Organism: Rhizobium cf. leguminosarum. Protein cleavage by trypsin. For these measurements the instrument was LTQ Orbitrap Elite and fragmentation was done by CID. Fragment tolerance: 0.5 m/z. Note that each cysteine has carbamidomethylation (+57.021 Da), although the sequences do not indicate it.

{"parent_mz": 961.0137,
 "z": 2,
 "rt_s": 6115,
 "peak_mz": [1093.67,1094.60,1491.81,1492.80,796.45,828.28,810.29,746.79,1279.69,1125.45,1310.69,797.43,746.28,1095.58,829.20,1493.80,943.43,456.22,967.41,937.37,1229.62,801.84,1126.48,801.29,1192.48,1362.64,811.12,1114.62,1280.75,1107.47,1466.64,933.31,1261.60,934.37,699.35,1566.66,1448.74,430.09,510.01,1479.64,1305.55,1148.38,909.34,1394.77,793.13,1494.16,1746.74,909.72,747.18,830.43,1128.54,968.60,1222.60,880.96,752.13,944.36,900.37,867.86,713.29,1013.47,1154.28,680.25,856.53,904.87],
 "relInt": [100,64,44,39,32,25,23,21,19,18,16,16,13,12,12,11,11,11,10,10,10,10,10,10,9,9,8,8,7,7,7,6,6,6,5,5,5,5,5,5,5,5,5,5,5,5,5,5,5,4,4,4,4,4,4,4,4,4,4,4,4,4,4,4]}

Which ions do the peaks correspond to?
mz,ion
1093.67,y10
1094.60,y10+i
1491.81,y14
1492.80,y14+i
796.45,y7
828.28,b8
810.29,b8-H2O
746.79,y14²⁺
1279.69,y12
1125.45,b11
797.43,y7+i
829.20,b8+i
456.22,y4-NH3
1126.48,b11+i
811.12,b8-H2O+i
1280.75,y12+i
1107.47,b11-H2O
1261.60,y12-H2O
1448.74,b14
430.09,b4
1394.77,y13
1746.74,b17
909.72,y8

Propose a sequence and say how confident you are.
1. IGMQPDGEPSLPLLNALR	99%

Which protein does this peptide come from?
Lytic transglycosylase (A4U53_05265, A0A179BGB0, Rhizobium leguminosarum), residues 389 to 406 (not unique: other genes encoding it, 18).

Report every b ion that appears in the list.
b4, b8, b11, b14 and b17.

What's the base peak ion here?
m/z 1093.67 represents y10, namely the last 10 residues (PSLPLLNALR), charge 1+.